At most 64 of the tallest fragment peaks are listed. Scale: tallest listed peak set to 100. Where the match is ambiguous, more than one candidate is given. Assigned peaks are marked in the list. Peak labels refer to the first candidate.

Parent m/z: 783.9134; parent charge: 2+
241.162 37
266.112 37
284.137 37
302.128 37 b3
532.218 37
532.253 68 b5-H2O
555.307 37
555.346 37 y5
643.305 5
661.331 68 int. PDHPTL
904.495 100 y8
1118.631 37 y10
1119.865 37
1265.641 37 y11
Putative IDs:
* [Acetyl]-ATSFTLPDHPTLPK (very likely, 90%)
Modified residues: acetylation on the N-terminus; Formula: C72H111N17O22; Calculated monoisotopic mass: 1565.8090 Da; Error: +2.1 ppm; Share of listed intensity explained: 63%; Cleavages seen: 4 of 13; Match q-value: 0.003; Source protein: phosphoglycerate mutase (2,3-diphosphoglycerate-independent) (QYE76_055733, A0AAD8T1B4); Location: 2-15; Precursor neutral mass: 1565.812 Da; Stretches of unproven order: A1-S3, T5-L6, P7-H9, P10-K14

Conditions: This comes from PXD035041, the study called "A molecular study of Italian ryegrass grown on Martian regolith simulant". Organism of origin: Lolium multiflorum. Italian ryegrass (Lolium multiflorum) was grown for 14 days on normal soil or on a Martian regolith simulant (MMS-1) to study molecular responses. Leaf and root proteomes were profiled in three biological replicates per condition, alongside gene expression, microscopy and soil analyses. The sample: material: root. Proteolytic enzyme: trypsin. Source instrument: TripleTOF 6600.